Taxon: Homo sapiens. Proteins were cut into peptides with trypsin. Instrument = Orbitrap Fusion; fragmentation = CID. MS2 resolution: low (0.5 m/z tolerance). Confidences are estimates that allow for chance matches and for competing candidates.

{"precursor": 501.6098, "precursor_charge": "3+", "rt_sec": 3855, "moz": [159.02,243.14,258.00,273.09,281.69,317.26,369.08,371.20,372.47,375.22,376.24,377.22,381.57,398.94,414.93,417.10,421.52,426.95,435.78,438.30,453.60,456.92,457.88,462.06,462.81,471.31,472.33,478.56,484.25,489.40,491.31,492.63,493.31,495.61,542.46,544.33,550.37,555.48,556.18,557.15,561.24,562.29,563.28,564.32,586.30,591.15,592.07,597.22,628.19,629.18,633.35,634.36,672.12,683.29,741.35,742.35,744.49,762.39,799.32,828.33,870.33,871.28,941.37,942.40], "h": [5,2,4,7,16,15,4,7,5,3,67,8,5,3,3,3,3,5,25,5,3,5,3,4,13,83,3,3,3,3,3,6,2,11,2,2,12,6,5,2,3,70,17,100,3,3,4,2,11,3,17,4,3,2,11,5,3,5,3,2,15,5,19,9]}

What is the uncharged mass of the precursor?
1501.808 Da, the result of (m/z minus 1.00728) times 3.

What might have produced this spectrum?
RENEVLEAWK[+229.1629] (0.99)

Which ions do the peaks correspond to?
- 159.02: W immonium
- 281.69: y2^2
- 317.26: y3^2
- 371.20: b6^2
- 376.24: y1
- 377.22: y1 13C
- 435.78: b7^2
- 438.30: y5^2
- 471.31: b8^2
- 495.61: prec-H2O^3
- 544.33: y2-H2O
- 562.29: y2
- 563.28: y2 13C
- 564.32: b9^2
- 628.19: b5
- 629.18: b5 13C
- 633.35: y3
- 634.36: y3 13C
- 741.35: b6
- 742.35: b6 13C
- 762.39: y4
- 870.33: b7
- 871.28: b7 13C
- 941.37: b8
- 942.40: b8 13C

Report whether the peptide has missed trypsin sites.
Missed sites: 1, after R1.

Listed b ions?
b5, b6, b7, b8 and b9.

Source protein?
Spectrin beta chain, non-erythrocytic 1 (SPTBN1, Q01082), residues 1885 to 1894.